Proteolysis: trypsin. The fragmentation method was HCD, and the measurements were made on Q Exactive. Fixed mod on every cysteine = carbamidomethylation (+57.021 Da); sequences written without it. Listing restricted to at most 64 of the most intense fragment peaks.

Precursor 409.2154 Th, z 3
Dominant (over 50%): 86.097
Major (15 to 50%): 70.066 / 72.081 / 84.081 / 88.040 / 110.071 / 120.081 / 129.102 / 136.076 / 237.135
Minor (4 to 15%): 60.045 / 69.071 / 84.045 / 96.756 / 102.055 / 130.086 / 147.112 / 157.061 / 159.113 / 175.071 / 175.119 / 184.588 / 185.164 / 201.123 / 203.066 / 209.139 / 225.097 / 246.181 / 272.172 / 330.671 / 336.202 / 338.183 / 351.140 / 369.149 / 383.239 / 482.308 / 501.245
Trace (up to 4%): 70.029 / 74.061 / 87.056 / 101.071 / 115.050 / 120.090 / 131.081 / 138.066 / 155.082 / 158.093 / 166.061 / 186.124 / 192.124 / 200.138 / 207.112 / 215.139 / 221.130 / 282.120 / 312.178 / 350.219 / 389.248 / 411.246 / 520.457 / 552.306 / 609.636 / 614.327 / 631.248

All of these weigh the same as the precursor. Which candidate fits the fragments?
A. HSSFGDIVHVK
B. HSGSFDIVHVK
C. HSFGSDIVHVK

B
The b and y ions that match come to 8 for A, 10 for B and 8 for C.

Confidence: firm
Identified fragments: 147.11 -> y1; 74.06 -> y1²⁺; 246.18 -> y2; 383.24 -> y3; 192.12 -> y3²⁺; 482.31 -> y4; 225.10 -> b2; 282.12 -> b3; 369.15 -> b4; 631.25 -> b6; 129.10 -> y1-H2O; 130.09 -> y1-NH3; 351.14 -> b4-H2O; 209.14 -> internal-VH-CO; 237.14 -> internal-VH; 336.20 -> internal-VHV; 350.22 -> internal-IVH; 60.05 -> imm(S); 72.08 -> imm(V); 84.08 -> imm(K-NH3); 86.10 -> imm(L/I); 88.04 -> imm(D); 110.07 -> imm(H); 120.08 -> imm(F)